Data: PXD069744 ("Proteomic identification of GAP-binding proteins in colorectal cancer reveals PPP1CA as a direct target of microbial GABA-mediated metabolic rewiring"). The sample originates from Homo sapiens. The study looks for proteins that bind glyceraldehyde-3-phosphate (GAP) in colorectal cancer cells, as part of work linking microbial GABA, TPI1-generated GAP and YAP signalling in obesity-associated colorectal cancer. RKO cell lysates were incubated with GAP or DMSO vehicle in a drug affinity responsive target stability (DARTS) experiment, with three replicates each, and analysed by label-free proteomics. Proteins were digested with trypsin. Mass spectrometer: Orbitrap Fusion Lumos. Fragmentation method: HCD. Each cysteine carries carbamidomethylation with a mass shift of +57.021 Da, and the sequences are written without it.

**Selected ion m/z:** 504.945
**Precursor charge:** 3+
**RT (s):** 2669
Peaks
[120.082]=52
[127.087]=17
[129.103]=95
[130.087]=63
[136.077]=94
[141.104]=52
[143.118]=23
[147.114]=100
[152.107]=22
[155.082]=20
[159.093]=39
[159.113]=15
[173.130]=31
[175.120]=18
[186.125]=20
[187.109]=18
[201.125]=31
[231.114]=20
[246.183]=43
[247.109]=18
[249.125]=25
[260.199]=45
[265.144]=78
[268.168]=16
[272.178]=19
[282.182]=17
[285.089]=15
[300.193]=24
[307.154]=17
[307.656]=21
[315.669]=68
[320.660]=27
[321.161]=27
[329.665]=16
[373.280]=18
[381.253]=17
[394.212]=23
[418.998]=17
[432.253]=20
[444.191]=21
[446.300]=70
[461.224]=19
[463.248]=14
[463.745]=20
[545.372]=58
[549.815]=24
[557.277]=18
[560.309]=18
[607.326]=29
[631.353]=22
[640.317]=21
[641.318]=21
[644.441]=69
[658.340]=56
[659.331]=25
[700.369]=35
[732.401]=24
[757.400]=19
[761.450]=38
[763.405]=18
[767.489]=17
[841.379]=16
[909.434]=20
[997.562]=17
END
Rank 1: IWDTTQ(+0.98)KEHLLK, 95%
PTMs: deamidation on Q6
Calculated monoisotopic mass: 1511.7984 Da
Share of listed intensity explained: 25%
Cleavages seen: 8 of 11
Protein: WD repeat-containing protein 1 (WDR1, O75083)
Location: 84-95
Observed mass: 1511.813 Da
Explained peaks: y1-H2O 129.10, y1-NH3 130.09, y1 147.11, imm(W) 159.09, y2 260.20, a2 272.18, y3 373.28, y9²⁺ 549.82, y10²⁺ 607.33, y11²⁺ 700.37, y6 767.49, y8 997.56